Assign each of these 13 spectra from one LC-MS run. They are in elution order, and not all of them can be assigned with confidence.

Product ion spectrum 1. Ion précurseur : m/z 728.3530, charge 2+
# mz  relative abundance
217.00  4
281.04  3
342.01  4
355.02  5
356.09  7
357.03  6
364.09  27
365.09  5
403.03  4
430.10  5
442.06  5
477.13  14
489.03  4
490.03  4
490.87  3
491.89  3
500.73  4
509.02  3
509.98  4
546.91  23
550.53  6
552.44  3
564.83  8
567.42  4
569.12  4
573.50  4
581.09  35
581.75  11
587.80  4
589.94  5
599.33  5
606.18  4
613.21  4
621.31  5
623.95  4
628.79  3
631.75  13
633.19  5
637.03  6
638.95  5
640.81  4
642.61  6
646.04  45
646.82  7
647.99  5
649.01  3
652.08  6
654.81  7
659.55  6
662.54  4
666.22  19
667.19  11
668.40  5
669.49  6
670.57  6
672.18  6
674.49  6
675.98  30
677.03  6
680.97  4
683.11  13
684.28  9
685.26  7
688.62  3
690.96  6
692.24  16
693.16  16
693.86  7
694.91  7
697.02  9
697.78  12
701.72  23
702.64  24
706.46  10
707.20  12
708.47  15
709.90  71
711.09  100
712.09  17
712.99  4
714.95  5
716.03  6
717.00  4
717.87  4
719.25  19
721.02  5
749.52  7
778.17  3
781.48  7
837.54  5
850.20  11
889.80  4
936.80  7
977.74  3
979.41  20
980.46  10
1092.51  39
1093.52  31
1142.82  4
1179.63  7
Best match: [+57.0215]-VVVHQETEISEE (toss-up); else VVVH[+57.0215]QETEISEE (long shot)
The fragments leave the site open.
Observed mass: 1454.691 Da
Explained peaks (first sequence): {"y3": 364.09, "y4": 477.13, "y5": 606.18, "y6": 707.20, "b8": 979.41, "b9": 1092.51, "b9^2+": 546.91, "b10": 1179.63, "parent-H2O^2+": 719.25, "y3 iso1": 365.09, "b8 iso1": 980.46, "b9 iso1": 1093.52}

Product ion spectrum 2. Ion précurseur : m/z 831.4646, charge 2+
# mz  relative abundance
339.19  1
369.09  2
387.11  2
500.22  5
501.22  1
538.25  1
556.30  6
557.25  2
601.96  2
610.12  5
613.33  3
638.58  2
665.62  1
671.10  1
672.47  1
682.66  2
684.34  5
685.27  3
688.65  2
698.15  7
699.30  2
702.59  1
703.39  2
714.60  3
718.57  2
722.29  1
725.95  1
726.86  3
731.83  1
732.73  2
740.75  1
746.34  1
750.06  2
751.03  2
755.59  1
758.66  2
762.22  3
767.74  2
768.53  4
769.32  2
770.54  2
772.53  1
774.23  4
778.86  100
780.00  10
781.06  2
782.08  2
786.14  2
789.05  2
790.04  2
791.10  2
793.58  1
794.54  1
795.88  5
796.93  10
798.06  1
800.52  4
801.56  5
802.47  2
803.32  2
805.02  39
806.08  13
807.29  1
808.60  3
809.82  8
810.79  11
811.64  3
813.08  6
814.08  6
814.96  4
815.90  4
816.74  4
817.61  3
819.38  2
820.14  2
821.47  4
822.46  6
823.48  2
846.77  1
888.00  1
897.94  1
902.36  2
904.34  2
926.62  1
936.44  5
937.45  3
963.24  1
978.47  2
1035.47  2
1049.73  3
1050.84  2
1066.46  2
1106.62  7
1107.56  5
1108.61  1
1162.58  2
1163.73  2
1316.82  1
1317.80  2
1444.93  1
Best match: [+57.0215]-ISEILLDHGAPIQAK (toss-up)
Observed mass: 1660.915 Da
Explained peaks: {"y5": 556.30, "y7": 684.34, "y8": 821.47, "y9": 936.44, "y11": 1162.58, "b4": 500.22, "b5": 613.33, "b10": 1106.62, "b3-H2O": 369.09, "parent-H2O^2+": 822.46, "b4 iso1": 501.22, "y5 iso1": 557.25, "y7 iso1": 685.27, "y9 iso1": 937.45, "b10 iso1": 1107.56, "y11 iso1": 1163.73}

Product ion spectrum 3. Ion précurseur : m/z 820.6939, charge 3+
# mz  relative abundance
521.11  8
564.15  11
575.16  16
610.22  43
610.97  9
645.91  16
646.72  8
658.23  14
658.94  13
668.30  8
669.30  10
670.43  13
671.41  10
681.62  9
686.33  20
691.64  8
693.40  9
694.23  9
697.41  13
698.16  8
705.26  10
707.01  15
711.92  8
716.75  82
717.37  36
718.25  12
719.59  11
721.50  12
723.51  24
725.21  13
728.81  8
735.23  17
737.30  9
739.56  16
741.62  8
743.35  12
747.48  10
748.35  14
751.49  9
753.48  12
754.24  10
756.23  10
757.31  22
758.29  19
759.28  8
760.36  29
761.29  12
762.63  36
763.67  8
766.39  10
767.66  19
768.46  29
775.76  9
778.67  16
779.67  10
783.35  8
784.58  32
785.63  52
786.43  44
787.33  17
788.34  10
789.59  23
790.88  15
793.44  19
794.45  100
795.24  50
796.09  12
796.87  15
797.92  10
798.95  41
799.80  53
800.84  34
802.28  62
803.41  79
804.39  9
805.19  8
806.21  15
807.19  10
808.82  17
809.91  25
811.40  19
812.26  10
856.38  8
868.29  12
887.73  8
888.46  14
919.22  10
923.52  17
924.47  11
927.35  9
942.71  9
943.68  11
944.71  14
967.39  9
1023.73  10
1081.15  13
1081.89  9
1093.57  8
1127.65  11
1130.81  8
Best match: EAVDSALRVNN[+0.9840]YC[+57.0215]VDC[+57.0215]EETSK (toss-up); else EAVDSALRVN[+0.9840]NYC[+57.0215]VDC[+57.0215]EETSK (long shot)
The fragments leave the site open.
Observed mass: 2459.060 Da
Explained peaks (first sequence): {"y7": 868.29, "y8": 967.39, "y10^2+": 645.91, "y12^2+": 760.36, "y13^2+": 809.91, "y15^2+": 944.71, "y17^2+": 1023.73, "y18^2+": 1081.15, "y19^2+": 1130.81, "b7": 686.33, "b13^2+": 747.48, "b14^2+": 796.87, "b7-H2O": 668.30}

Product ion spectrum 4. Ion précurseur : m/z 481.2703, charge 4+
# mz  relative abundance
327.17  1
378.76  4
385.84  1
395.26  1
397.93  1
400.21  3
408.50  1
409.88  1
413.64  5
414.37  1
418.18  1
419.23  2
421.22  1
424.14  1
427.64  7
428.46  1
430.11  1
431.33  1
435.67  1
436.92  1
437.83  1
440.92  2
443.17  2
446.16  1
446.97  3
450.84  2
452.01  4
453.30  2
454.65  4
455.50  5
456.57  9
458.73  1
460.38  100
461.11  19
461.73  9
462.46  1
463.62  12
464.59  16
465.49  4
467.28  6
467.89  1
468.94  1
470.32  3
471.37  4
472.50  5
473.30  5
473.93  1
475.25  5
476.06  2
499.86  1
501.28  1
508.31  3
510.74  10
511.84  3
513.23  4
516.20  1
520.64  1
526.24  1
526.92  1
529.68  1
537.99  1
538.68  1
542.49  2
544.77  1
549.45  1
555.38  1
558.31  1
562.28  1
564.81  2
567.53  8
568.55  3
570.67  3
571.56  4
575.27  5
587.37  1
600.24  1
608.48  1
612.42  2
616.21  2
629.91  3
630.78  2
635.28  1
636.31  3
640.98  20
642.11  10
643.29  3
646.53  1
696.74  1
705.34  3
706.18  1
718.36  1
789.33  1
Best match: RENLEFIDVH[+57.0215]VKLPR (long shot); else RENLEFID[+57.0215]VHVKLPR (long shot)
The fragments leave the site open.
Observed mass: 1921.052 Da
Explained peaks (first sequence): {"y5": 612.42, "y7^2+": 453.30, "y8^2+": 510.74, "y9^2+": 567.53, "y10^2+": 640.98, "b3": 400.21}

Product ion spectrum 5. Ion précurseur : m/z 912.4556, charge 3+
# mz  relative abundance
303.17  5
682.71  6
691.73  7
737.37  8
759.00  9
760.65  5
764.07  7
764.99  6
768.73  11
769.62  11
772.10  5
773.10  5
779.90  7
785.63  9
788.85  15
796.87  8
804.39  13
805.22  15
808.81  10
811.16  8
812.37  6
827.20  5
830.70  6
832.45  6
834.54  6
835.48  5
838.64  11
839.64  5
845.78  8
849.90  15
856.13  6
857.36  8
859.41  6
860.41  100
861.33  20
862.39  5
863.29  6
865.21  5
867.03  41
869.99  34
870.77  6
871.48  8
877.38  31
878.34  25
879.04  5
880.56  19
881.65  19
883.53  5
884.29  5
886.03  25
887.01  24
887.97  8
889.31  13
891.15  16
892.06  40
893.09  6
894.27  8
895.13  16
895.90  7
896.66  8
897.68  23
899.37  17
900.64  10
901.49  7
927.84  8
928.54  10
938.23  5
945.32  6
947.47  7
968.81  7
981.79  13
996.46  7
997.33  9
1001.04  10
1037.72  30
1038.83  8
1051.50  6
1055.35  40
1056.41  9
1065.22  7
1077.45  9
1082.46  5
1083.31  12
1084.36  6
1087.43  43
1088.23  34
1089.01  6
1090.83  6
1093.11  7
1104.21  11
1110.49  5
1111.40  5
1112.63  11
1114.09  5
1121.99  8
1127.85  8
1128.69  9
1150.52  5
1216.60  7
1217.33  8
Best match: KQAQVKEN[+0.9840]ENVINEYSSILEDQR (long shot); else KQAQVKENEN[+0.9840]VINEYSSILEDQR (long shot); else KQAQVKENENVIN[+0.9840]EYSSILEDQR (long shot)
The fragments leave the site open.
Observed mass: 2734.345 Da
Explained peaks (first sequence): {"y2": 303.17, "y7": 860.41, "y8": 947.47, "y9": 1110.49, "y22^3+": 869.99, "b15^2+": 895.13, "b14-H2O^2+": 804.39, "b15-H2O^2+": 886.03, "y7 iso1": 861.33}

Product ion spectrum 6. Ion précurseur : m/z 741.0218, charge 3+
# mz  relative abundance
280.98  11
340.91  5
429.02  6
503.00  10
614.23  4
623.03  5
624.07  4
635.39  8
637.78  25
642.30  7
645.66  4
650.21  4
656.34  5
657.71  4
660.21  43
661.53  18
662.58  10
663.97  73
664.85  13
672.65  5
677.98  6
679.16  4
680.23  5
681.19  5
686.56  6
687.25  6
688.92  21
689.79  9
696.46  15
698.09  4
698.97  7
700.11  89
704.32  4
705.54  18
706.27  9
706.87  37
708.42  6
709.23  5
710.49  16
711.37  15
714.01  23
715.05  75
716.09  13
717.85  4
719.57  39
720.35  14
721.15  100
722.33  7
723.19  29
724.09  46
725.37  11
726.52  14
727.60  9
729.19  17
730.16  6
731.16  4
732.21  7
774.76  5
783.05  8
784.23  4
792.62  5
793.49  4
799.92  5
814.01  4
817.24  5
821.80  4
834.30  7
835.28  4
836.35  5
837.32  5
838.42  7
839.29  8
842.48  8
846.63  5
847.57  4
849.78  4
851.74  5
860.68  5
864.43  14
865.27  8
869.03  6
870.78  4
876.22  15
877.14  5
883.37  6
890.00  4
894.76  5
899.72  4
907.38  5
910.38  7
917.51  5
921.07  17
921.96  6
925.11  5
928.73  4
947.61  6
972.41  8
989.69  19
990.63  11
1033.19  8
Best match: [+57.0215]-VSHLEQC[+57.0215]FSELSNMAAGRK (long shot); else VSH[+57.0215]LEQC[+57.0215]FSELSNMAAGRK (long shot)
The fragments leave the site open.
Observed mass: 2220.044 Da
Explained peaks (first sequence): {"y9": 947.61, "y15^2+": 864.43, "y16^2+": 921.07, "y17^2+": 989.69, "y17^3+": 660.21, "b10^2+": 637.78}

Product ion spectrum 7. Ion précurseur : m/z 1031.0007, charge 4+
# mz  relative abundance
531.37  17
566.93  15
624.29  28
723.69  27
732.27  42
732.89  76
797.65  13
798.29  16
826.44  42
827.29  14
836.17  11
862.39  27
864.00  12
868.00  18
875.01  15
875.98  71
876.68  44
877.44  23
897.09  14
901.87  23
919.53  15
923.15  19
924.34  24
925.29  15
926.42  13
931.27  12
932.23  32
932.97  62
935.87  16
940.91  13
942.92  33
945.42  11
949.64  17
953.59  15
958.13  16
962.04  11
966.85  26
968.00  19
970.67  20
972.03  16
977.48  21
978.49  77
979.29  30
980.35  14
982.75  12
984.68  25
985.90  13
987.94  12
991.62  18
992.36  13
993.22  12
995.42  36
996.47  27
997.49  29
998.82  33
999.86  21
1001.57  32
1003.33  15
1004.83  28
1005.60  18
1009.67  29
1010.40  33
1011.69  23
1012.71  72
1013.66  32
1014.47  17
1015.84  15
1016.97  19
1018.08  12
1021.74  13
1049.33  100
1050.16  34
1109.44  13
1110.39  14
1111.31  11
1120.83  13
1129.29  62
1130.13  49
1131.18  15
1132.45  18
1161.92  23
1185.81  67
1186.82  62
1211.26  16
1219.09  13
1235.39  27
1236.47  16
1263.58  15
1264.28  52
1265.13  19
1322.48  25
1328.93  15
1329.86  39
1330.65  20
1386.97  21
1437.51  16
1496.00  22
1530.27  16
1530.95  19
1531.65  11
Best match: RPPDAGGC[+57.0215]LHADTDMGVLC[+57.0215]PTGC[+57.0215]TLQQTLLNQERPIK at M+1 (very likely)
Modified residues: carbamidomethylation on C8, carbamidomethylation on C19 and carbamidomethylation on C23 | Bond coverage: 12 of 36 | Observed mass: 4119.974 Da (M+1 peak)
Explained peaks: {"y8": 997.49, "y18^2+": 1049.33, "y19^2+": 1129.29, "y20^2+": 1185.81, "y21^2+": 1235.39, "y22^2+": 1263.58, "y24^2+": 1386.97, "y25^2+": 1437.51, "y27^2+": 1530.27, "b9": 924.34, "b10^2+": 531.37, "b11": 1132.45, "b11^2+": 566.93, "b14^2+": 732.27, "b16^2+": 826.44, "b17^2+": 875.98, "b18^2+": 932.23, "b19^2+": 1012.71, "b12^2+ or y5-H2O": 624.29, "b9 iso1": 925.29}

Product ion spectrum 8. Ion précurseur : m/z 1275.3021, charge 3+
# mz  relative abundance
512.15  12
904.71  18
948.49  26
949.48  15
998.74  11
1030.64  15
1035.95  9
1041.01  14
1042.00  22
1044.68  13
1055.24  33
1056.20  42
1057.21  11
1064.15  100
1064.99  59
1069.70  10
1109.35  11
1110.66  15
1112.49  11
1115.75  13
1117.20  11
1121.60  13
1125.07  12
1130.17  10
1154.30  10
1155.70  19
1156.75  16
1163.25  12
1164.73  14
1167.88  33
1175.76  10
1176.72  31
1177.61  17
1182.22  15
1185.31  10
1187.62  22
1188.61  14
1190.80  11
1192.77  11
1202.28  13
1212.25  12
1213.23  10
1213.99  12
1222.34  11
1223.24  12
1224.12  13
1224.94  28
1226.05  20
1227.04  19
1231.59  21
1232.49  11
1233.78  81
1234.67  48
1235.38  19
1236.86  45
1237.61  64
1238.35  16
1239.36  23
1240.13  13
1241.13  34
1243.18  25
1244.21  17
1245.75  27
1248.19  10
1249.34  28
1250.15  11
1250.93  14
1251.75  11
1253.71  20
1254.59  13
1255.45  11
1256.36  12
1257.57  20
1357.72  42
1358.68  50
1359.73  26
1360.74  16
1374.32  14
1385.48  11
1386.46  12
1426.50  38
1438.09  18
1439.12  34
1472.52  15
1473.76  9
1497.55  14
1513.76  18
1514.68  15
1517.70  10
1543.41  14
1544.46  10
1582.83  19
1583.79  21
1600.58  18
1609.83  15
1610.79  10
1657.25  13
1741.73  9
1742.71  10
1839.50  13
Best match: DFPIANGDRQ[+0.9840]SPVDIDTATAQHDPALQPLLISYDK at M+1 (toss-up); else DFPIAN[+0.9840]GDRQSPVDIDTATAQHDPALQ[+0.9840]PLLISYDK (long shot); else DFPIANGDRQ[+0.9840]SPVDIDTATAQHDPALQ[+0.9840]PLLISYDK (long shot)
Observed mass: 3822.884 Da (M+1 peak)
Explained peaks (first sequence): {"y4": 512.15, "y8": 948.49, "y12": 1357.72, "y14": 1609.83, "y21^2+": 1155.70, "y27^2+": 1497.55, "y29^3+": 1056.20, "y34^3+": 1236.86, "b14": 1513.76, "b16": 1741.73, "b23^2+": 1233.78, "b26^2+": 1374.32, "b27^2+": 1438.09, "b29^2+": 1543.41, "y8 iso1": 949.48, "b14 iso1": 1514.68, "y14 iso1": 1610.79, "b16 iso1": 1742.71}

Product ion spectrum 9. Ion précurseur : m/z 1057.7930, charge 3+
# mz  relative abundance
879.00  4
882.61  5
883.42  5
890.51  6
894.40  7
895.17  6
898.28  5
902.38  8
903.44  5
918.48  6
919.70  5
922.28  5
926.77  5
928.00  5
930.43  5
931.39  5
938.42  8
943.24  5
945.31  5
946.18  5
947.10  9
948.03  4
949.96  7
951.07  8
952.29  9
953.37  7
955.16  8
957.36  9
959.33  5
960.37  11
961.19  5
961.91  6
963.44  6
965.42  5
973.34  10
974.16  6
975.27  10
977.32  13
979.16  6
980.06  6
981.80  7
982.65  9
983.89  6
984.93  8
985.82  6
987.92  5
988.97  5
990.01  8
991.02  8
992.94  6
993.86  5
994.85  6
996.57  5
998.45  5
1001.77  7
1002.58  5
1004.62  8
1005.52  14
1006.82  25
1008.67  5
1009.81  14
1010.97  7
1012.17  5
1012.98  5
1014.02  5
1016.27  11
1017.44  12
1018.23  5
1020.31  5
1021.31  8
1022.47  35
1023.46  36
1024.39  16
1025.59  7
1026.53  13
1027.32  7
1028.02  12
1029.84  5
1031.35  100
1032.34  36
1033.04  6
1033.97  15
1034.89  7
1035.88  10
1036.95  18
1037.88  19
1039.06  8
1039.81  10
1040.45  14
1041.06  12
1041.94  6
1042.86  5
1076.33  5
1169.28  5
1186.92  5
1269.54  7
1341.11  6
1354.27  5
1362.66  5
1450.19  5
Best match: [+57.0215]-SEPDKADPFSFEGPEIVDC[+57.0215]DGC[+57.0215]TIDWK (long shot)
Observed mass: 3170.357 Da
Explained peaks: {"y10": 1269.54, "y17^2+": 1021.31, "b17^2+": 952.29, "y8-NH3": 977.32, "b9-H2O": 1026.53, "b18^2+ or y26^3+": 1009.81}

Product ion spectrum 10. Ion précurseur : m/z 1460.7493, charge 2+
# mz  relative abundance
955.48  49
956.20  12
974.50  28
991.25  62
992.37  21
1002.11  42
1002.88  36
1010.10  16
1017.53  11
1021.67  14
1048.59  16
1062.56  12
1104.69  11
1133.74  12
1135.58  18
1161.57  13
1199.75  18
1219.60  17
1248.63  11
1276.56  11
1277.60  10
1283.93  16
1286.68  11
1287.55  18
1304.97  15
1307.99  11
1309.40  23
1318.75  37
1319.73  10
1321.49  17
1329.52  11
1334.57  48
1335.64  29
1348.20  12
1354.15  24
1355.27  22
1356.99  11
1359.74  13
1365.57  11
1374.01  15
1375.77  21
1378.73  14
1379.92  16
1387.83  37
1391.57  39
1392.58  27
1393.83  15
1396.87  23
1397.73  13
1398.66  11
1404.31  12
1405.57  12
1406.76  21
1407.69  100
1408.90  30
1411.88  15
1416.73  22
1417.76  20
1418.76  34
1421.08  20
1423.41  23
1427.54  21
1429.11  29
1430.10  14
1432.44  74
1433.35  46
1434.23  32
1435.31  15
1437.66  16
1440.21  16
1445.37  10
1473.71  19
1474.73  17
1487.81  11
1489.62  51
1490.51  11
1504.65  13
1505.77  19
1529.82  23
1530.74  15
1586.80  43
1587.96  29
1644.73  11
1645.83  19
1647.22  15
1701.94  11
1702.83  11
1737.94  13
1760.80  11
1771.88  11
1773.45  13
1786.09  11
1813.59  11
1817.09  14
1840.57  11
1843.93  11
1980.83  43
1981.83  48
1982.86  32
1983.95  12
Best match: VADALANAAGHLDDLPGALSALSDLH[+57.0215]AHK (long shot); else VADALANAAGHLDDLPGALSALSDLHAH[+57.0215]K (long shot); else VADALANAAGHLDDLPGALSALSD[+57.0215]LHAHK (long shot)
The fragments leave the site open.
Observed mass: 2919.484 Da
Explained peaks (first sequence): {"y9": 1048.59, "y10": 1135.58, "y11": 1248.63, "y14": 1473.71, "y15": 1586.80, "y16": 1701.94, "y22^2+": 1133.74, "y27^2+": 1375.77, "b11": 991.25, "b12": 1104.69, "b13": 1219.60, "b14": 1334.57, "b28^2+": 1387.83, "b11-NH3": 974.50, "b11 iso1": 992.37, "b14 iso1": 1335.64, "y14 iso1": 1474.73, "y15 iso1": 1587.96, "y16 iso1": 1702.83}

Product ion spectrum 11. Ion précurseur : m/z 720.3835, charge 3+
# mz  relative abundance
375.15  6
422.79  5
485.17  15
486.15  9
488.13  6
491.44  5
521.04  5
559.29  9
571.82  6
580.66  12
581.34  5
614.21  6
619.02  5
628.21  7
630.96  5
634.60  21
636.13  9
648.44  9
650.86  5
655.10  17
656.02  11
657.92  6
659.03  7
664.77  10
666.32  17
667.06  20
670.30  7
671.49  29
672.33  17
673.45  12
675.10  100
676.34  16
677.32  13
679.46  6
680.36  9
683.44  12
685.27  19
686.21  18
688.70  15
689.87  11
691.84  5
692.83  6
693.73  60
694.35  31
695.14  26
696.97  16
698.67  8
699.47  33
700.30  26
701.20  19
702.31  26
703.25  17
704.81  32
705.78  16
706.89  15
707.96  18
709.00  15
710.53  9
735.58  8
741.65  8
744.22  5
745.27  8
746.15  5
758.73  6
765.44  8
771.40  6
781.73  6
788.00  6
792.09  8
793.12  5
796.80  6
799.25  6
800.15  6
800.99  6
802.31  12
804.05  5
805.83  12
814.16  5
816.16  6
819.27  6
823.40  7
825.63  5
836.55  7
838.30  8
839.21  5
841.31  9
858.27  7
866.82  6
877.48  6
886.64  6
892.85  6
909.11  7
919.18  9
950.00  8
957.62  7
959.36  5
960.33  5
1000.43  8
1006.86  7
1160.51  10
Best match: [+57.0215]-IEKELETVC[+57.0215]NDVLALLDK (toss-up); else IEK[+57.0215]ELETVC[+57.0215]NDVLALLDK (long shot); else IEKE[+57.0215]LETVC[+57.0215]NDVLALLDK (long shot); else IE[+57.0215]KELETVC[+57.0215]NDVLALLDK (long shot)
The fragments leave the site open.
Observed mass: 2158.129 Da
Explained peaks (first sequence): {"y3": 375.15, "y5": 559.29, "y8": 886.64, "y9": 1000.43, "y10": 1160.51, "y14^2+": 802.31, "b5": 670.30, "b13^2+": 800.99, "b14^2+": 836.55, "b9^2+ or y10^2+": 580.66}

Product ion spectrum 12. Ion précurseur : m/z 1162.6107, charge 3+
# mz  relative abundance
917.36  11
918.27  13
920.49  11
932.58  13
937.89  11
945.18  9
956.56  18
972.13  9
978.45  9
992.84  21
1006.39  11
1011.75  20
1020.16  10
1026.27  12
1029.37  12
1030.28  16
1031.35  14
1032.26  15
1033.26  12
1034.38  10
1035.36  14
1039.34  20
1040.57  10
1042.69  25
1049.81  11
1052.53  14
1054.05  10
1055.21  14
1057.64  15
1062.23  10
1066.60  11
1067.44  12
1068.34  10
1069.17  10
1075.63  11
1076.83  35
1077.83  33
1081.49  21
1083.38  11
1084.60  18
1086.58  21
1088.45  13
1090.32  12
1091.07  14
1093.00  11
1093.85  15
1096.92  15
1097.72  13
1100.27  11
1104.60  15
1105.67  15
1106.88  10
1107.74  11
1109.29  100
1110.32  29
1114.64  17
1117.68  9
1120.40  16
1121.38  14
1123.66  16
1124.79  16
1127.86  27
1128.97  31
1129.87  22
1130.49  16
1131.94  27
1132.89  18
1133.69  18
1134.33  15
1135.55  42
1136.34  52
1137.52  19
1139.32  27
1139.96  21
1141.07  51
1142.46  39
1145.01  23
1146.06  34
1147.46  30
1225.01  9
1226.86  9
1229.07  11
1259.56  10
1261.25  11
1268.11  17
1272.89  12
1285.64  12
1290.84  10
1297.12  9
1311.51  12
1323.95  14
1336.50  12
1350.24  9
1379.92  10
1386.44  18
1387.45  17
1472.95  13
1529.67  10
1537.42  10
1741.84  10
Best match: IEGLQSLVNLRELYLSNN[+0.9840]GIEVIEGLENNNK (long shot); else IEGLQSLVNLRELYLSNNGIEVIEGLEN[+0.9840]NNK (long shot); else IEGLQSLVNLRELYLSNNGIEVIEGLENN[+0.9840]NK (long shot); else IEGLQSLVNLRELYLSNNGIEVIEGLENNN[+0.9840]K (long shot)
The fragments leave the site open.
Observed mass: 3484.810 Da
Explained peaks (first sequence): {"y8": 917.36, "y23^2+": 1323.95, "y27^2+": 1537.42, "b15": 1741.84, "b17^2+": 972.13, "b20^2+": 1114.64}

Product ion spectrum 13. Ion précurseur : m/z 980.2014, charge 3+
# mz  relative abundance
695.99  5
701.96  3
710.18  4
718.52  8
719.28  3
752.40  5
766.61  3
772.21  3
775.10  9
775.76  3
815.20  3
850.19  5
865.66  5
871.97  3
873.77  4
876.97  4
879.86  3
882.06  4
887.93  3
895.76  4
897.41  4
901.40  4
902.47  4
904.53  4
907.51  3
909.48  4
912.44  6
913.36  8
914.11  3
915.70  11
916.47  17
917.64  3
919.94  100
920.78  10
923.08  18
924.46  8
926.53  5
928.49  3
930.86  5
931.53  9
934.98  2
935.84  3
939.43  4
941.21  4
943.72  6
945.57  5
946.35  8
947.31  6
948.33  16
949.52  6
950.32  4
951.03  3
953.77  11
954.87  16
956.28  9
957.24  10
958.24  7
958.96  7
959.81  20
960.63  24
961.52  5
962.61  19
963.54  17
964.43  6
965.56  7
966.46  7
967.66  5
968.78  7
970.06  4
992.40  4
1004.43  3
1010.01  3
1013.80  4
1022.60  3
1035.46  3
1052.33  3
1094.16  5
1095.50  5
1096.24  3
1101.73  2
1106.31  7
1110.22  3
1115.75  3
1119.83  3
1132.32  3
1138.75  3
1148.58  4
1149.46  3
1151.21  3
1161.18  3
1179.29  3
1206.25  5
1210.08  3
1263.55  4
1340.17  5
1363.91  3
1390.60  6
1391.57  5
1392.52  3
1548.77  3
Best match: unknown
Observed mass: 2937.582 Da

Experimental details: The enzyme used for digestion was trypsin. Fragmentation = CID. Expect fragment mass errors of up to 0.5 m/z.